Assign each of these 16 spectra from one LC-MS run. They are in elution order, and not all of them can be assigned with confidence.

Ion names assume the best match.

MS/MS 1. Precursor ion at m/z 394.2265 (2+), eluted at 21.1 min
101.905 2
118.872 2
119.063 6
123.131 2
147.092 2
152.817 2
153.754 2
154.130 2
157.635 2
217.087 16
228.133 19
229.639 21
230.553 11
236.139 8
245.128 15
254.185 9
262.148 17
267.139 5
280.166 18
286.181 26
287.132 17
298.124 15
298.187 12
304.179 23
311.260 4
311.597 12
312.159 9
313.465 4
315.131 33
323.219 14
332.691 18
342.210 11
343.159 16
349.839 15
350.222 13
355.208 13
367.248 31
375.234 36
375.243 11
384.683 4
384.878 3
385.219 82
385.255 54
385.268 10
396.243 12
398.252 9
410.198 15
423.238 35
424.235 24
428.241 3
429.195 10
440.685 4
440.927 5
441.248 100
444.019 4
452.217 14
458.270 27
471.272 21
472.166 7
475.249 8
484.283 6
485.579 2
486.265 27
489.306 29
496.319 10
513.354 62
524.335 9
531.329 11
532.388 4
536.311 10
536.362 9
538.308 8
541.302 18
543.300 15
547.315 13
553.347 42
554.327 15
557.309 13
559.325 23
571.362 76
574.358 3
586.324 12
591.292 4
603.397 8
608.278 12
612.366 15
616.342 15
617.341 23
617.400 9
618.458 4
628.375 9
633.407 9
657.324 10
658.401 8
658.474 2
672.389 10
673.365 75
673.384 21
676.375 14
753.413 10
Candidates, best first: none found

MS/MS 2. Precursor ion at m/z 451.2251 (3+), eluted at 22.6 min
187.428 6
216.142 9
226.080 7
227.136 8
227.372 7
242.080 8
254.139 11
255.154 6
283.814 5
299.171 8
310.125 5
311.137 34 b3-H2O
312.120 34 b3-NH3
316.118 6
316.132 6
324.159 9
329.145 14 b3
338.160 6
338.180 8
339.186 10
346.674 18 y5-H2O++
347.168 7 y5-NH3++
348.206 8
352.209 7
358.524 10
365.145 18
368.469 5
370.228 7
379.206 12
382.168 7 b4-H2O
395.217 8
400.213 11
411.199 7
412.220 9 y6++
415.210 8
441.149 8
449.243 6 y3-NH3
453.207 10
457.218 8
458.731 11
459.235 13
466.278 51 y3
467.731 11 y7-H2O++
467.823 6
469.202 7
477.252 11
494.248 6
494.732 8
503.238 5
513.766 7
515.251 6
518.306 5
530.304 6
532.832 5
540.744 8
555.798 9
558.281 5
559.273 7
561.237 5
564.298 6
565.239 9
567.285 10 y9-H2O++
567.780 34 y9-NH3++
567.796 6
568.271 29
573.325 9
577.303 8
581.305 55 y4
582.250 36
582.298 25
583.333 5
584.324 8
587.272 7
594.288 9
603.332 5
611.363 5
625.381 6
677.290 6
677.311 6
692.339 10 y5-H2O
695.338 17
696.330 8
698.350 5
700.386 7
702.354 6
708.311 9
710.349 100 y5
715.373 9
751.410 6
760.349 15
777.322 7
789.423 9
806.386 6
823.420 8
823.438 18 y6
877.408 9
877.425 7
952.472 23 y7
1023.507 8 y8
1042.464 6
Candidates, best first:
#1 EAQAELEDYRK, probability 99%
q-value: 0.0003

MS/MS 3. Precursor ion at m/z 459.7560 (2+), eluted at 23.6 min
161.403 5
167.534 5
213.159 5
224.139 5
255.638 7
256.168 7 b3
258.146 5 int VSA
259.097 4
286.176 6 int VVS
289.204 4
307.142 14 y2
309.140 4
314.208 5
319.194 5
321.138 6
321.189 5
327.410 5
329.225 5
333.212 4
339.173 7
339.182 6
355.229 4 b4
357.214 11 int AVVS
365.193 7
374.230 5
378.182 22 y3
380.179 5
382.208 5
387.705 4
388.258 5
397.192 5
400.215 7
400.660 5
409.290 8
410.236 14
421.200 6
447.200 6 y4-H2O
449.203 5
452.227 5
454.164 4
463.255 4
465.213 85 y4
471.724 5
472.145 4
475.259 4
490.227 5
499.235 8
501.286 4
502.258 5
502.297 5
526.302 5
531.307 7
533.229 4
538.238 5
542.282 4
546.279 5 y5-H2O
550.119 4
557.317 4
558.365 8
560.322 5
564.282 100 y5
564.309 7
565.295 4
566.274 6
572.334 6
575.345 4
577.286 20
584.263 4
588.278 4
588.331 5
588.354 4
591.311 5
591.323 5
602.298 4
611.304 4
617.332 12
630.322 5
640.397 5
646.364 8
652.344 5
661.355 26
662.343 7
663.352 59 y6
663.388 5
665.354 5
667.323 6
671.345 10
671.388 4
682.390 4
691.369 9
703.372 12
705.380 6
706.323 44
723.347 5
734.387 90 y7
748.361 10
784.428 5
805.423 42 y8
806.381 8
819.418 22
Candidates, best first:
#1 LAAVVSAC[Carbamidomethyl]K, probability 99%
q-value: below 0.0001

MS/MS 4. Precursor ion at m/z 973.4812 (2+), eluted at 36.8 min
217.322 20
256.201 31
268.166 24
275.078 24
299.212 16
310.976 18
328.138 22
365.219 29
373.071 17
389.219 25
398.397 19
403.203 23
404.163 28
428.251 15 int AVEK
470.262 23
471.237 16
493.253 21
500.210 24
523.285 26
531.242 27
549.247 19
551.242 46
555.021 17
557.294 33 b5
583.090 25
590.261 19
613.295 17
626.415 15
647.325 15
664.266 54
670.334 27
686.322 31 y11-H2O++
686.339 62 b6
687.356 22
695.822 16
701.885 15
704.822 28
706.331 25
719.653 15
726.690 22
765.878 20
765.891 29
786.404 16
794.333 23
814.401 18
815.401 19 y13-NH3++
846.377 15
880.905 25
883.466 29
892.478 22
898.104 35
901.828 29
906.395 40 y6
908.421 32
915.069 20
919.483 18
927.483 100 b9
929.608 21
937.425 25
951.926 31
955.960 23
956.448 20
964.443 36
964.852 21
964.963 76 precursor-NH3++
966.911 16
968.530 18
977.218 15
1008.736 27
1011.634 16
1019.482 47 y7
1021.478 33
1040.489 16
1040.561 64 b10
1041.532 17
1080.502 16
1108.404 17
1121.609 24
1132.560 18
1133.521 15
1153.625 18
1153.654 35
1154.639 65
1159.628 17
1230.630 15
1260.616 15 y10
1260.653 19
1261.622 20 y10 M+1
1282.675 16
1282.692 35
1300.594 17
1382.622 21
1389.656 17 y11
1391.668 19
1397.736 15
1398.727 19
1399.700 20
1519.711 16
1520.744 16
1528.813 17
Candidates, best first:
#1 EAVEKELGALQQC[Carbamidomethyl]WER, probability 70%

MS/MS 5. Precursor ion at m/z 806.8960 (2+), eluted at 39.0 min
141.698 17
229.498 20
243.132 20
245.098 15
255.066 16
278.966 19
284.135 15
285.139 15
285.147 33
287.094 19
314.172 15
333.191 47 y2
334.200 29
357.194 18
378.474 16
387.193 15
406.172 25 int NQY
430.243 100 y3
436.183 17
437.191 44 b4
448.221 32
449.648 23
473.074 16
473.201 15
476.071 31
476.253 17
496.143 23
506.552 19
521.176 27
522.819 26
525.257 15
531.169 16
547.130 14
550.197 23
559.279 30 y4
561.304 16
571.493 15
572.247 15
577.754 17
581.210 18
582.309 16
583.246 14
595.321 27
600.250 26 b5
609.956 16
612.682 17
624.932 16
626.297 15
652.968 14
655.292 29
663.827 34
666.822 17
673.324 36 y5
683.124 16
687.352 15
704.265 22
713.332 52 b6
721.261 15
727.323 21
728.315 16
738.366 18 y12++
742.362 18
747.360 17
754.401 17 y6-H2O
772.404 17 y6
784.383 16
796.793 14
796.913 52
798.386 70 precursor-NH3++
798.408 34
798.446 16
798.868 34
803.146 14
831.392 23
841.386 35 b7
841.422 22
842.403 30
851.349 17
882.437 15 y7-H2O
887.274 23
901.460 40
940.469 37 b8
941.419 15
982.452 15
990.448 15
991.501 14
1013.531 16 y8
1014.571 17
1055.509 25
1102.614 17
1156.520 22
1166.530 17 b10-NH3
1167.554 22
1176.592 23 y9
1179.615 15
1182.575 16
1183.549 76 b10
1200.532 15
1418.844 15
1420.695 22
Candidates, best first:
#1 HGNQYIQVNEPWK, probability 99%
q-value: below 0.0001

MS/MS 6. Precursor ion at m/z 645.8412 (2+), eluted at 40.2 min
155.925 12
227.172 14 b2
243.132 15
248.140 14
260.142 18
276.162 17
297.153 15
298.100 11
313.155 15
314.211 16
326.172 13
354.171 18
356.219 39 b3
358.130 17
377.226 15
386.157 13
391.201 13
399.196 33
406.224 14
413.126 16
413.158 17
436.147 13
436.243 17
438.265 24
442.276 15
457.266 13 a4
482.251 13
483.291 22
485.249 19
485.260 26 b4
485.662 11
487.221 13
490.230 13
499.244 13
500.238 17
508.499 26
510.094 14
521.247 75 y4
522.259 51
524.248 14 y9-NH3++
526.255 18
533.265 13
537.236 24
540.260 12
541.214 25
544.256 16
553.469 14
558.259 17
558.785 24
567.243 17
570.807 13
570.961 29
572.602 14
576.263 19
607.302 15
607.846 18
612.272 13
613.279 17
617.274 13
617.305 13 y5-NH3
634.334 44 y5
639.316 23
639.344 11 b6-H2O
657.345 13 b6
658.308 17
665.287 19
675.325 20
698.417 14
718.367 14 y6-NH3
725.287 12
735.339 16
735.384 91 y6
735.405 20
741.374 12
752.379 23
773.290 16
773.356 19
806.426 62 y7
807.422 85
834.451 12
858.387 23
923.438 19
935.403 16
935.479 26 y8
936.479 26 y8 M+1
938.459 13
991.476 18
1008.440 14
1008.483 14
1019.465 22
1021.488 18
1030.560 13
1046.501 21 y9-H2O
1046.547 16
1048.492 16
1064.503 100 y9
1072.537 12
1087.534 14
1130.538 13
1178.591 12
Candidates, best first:
#1 LLEEATISVC[Carbamidomethyl]R, probability 99%
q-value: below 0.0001

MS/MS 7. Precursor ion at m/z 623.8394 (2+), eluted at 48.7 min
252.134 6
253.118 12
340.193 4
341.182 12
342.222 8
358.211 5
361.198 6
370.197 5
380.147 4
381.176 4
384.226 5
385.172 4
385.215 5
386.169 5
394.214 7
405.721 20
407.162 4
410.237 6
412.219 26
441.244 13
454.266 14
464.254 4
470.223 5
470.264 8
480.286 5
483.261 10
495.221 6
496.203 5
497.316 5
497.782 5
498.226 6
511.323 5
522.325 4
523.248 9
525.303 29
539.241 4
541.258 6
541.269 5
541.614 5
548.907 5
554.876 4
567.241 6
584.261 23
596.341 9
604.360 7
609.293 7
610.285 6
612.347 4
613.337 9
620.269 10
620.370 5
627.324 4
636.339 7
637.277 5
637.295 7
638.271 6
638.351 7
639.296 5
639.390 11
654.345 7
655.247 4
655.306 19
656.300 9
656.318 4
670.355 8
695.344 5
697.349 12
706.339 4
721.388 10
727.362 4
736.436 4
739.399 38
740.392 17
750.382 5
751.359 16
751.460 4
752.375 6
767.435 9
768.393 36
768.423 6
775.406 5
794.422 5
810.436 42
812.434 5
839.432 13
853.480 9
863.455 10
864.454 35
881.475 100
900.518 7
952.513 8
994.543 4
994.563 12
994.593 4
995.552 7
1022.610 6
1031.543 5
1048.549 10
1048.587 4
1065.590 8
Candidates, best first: none found

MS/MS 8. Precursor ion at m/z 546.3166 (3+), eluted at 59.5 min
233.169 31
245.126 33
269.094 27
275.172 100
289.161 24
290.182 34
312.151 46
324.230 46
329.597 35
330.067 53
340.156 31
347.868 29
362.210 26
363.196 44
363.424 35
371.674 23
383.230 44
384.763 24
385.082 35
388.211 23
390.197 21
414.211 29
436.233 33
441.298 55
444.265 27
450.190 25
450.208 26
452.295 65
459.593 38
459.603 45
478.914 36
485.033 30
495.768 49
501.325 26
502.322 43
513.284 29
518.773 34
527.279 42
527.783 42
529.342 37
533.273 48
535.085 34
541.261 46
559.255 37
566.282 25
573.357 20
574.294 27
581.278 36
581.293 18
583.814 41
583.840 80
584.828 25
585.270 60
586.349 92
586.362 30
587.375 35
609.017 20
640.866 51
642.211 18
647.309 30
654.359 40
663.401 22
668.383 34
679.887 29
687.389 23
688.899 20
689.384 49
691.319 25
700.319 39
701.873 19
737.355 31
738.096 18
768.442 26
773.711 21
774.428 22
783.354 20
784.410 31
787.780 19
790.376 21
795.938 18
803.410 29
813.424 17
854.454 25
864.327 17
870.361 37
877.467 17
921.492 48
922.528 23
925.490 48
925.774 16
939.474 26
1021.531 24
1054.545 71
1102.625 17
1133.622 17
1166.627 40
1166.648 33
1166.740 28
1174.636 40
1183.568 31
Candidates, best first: no confident match

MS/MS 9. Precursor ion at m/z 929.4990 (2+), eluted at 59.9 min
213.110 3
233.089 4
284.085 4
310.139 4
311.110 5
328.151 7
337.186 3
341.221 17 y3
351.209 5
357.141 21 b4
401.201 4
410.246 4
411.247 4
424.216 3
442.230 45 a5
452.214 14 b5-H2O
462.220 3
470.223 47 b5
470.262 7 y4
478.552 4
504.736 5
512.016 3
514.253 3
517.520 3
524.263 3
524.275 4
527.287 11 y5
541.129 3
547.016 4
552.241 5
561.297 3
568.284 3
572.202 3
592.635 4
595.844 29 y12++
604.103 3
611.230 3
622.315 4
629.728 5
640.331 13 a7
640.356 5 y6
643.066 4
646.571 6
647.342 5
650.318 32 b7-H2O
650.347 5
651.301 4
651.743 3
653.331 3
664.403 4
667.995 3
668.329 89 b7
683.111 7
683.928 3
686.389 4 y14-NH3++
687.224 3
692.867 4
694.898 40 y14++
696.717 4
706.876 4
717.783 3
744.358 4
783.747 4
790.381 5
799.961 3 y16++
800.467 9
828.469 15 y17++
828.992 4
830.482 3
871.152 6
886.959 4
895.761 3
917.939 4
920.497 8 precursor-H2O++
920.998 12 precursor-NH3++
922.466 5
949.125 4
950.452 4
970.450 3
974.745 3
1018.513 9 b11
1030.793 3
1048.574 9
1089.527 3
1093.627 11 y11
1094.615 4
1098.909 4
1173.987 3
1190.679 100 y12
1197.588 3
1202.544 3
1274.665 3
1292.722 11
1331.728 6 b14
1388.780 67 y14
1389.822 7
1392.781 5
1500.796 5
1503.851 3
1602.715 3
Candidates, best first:
#1 DSGPLPTPPGVSLLGEPPK, probability 99%
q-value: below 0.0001

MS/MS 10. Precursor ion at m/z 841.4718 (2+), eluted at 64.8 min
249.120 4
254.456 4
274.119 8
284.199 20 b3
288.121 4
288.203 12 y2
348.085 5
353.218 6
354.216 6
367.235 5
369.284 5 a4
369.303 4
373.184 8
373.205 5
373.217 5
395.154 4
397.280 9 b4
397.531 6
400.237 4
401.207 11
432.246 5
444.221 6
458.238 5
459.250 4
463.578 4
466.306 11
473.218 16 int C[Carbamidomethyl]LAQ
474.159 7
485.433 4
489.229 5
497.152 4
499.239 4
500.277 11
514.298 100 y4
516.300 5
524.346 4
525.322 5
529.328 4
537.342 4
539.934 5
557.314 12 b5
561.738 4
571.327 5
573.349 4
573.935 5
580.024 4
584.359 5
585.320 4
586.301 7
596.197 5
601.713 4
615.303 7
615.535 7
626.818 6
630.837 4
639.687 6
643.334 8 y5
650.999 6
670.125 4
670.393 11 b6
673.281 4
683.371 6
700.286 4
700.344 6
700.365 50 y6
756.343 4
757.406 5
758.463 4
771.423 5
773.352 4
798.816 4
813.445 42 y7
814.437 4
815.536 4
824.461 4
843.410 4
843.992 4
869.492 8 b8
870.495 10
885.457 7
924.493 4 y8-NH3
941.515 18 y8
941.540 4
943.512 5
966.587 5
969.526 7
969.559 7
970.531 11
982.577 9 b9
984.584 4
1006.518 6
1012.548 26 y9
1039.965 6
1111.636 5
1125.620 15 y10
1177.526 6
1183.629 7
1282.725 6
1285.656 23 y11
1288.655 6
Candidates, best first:
#1 AVLIC[Carbamidomethyl]LAQLGEPELR, probability 99%
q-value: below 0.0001

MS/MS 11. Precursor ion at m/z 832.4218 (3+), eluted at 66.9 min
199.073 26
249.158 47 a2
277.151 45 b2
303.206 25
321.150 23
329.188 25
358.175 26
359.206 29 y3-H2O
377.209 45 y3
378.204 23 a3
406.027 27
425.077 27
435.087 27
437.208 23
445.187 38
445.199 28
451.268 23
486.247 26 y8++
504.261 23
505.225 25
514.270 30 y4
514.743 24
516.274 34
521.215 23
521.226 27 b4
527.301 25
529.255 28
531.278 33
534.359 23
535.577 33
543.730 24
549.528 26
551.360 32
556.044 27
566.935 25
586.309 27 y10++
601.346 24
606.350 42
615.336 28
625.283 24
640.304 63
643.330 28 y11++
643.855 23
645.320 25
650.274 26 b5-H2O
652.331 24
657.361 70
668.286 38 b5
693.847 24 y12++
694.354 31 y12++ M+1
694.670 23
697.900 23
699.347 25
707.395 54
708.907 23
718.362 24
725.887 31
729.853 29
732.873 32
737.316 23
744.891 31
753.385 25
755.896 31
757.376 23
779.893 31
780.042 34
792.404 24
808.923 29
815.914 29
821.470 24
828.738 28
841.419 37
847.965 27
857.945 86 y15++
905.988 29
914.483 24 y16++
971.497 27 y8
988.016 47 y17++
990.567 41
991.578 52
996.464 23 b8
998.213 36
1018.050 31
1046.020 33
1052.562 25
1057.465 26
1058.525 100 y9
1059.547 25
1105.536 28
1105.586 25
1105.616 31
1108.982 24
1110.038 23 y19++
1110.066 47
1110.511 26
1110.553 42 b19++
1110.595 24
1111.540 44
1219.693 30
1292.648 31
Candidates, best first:
#1 YLEDFITNITNISQETVHTTR, probability 99%
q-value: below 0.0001

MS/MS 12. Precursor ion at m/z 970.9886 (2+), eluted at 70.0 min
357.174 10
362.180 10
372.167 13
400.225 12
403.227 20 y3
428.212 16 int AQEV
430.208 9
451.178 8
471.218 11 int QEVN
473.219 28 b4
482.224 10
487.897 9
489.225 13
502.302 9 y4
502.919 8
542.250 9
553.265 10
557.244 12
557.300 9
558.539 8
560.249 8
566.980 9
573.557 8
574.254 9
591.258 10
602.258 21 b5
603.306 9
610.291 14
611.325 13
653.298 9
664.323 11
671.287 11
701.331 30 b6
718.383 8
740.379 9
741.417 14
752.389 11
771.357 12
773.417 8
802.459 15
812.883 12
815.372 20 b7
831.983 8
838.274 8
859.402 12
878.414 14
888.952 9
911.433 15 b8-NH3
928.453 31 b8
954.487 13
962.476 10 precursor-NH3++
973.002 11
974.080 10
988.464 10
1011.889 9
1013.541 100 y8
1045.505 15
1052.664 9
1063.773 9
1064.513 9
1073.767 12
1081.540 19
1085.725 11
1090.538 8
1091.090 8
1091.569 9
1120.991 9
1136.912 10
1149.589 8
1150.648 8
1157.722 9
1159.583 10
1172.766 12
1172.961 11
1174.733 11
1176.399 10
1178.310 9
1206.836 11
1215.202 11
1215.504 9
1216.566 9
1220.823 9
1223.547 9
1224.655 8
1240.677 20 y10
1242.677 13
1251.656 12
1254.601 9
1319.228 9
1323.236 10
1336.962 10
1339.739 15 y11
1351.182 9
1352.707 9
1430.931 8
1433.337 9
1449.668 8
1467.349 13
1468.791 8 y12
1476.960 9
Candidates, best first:
#1 C[Carbamidomethyl]LAQEVNIPDWIVDLR, probability 90%
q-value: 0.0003

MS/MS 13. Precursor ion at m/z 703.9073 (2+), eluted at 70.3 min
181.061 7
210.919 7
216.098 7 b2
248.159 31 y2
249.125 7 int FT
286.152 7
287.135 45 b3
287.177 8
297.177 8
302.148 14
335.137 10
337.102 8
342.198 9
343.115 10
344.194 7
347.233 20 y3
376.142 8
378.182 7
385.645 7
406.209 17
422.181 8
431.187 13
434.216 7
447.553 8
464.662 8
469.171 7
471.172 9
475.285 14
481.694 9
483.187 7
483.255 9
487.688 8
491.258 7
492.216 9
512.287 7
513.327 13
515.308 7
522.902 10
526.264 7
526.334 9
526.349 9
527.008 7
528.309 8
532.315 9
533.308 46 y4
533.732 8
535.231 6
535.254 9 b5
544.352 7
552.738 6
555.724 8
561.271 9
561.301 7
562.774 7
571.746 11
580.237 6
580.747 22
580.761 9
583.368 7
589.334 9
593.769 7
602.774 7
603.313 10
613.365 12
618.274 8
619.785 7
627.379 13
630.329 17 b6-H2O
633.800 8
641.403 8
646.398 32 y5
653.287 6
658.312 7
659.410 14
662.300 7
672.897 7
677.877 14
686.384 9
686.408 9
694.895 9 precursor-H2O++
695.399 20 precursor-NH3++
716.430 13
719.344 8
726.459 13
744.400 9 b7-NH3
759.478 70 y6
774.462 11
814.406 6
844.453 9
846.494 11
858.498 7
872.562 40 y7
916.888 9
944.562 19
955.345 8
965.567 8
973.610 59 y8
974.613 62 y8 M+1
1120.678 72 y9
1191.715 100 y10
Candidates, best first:
#1 SQAFTLLLWVTK, probability 99%
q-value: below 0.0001

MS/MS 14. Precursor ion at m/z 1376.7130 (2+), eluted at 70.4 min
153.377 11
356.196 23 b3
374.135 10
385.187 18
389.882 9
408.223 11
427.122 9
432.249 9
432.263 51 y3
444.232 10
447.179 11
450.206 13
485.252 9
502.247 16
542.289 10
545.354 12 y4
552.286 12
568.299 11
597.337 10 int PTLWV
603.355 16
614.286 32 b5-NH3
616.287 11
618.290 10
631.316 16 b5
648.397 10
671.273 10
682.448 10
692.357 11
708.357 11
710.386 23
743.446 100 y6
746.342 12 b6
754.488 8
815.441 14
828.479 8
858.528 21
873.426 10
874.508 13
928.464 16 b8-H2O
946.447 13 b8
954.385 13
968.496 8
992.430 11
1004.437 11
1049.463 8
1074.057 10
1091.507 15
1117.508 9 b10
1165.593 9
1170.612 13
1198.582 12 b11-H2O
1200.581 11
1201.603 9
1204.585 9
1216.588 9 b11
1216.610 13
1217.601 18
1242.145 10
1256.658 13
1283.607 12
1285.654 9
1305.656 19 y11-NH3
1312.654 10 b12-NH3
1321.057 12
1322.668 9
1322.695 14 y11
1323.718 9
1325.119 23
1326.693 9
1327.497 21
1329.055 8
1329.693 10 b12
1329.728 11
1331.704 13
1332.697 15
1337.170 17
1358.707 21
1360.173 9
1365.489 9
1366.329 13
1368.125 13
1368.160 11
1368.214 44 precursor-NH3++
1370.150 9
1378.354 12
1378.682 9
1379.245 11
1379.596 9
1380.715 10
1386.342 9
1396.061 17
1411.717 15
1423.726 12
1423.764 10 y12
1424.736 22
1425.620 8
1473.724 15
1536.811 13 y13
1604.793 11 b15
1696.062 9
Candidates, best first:
#1 QINQFDLSGNVITSSEYLPTLWVK, probability 99%
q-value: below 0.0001

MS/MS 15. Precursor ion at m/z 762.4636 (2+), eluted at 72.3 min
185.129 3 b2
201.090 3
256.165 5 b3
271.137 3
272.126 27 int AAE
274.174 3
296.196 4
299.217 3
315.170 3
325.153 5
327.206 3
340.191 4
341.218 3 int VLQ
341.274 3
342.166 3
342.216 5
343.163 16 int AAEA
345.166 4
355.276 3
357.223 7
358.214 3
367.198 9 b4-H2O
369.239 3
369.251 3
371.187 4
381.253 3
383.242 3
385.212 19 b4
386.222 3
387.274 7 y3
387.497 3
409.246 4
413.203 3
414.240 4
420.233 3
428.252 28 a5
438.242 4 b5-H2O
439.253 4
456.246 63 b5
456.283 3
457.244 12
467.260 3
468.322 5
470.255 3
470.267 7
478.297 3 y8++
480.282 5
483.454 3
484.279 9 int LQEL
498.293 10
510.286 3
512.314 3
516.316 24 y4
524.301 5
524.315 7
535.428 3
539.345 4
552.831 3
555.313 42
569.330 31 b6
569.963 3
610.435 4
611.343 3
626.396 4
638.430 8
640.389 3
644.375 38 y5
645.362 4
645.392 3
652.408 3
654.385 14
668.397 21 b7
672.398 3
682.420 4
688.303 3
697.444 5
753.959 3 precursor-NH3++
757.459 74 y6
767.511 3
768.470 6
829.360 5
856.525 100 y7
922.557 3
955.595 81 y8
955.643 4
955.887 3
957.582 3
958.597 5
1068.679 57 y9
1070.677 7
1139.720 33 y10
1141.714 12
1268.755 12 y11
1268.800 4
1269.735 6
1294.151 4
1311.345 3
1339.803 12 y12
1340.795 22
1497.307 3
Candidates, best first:
#1 IAAEALVVLQELVR, probability 99%
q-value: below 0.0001

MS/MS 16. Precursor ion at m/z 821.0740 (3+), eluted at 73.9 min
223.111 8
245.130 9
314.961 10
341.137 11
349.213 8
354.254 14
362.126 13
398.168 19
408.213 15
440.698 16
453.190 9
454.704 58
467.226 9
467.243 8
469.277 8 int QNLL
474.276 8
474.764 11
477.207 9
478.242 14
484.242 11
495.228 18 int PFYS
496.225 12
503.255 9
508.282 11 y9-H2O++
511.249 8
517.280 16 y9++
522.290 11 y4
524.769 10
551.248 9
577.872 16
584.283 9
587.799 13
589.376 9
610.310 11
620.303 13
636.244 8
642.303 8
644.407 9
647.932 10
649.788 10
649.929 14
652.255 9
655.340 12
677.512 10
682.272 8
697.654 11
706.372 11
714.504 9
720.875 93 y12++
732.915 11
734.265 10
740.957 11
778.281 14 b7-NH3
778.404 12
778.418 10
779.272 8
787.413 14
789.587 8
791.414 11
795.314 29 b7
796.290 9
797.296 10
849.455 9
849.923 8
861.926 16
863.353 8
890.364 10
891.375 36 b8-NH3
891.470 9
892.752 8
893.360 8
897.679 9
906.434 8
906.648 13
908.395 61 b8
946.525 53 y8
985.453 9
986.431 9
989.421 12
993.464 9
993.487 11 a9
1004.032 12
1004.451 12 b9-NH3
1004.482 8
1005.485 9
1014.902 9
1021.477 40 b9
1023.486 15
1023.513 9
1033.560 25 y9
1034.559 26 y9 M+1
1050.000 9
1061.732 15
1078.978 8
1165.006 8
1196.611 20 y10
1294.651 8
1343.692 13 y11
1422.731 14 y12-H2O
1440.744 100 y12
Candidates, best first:
#1 C[Carbamidomethyl]SSAFQNLLPFYSPVVEDFIK, probability 90%
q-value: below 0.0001

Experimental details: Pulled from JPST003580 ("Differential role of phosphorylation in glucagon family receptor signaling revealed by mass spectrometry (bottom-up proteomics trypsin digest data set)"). The origin of the sample is Homo sapiens. FreeStyle 293-F lysates; anti-FLAG (or streptavidin) enrichment on AssayMap Bravo; reduction, alkylation, trypsin/Lys-C digest; nanoElute C18 80 min gradient on timsTOF Pro, DDA-PASEF and DIA-PASEF; Mascot search and Skyline quantification. Sample conditions: strain: FreeStyle 293-F; material: cells; treatment: vehicle (DMSO); time: 10 min. Proteins were digested with trypsin.